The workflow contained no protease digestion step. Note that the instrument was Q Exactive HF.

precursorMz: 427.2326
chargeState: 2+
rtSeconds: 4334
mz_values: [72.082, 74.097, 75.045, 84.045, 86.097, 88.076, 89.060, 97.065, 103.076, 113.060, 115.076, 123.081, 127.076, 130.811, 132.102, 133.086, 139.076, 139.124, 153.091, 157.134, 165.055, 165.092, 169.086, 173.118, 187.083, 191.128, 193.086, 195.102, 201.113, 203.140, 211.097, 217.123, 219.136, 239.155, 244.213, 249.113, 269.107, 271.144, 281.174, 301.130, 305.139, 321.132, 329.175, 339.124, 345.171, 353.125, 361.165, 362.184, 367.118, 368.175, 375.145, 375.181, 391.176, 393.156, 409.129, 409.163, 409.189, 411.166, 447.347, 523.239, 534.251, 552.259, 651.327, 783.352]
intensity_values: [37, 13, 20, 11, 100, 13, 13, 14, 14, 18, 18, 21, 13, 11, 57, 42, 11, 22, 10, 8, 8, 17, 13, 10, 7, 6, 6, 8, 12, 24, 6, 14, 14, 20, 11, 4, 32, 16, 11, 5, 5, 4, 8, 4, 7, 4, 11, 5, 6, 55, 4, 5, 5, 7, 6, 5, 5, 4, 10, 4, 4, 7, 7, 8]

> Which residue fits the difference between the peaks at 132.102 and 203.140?
The observed gap, 71.038, agrees with the residue mass of alanine (A), 71.037.

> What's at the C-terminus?
Leucine or isoleucine, symbol L/I.

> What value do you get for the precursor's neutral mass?
A neutral mass of 852.451 Da follows from (m/z − 1.00728) × 2.

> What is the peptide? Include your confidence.
MHVPSVAL
Conf.: 0.98
Lower-ranked matches: none found

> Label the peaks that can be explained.
72.082: immonium V | 86.097: immonium L/I | 132.102: y1 | 203.140: y2 | 269.107: b2 | 368.175: b3 | 534.251: b5-H2O | 552.259: b5 | 651.327: b6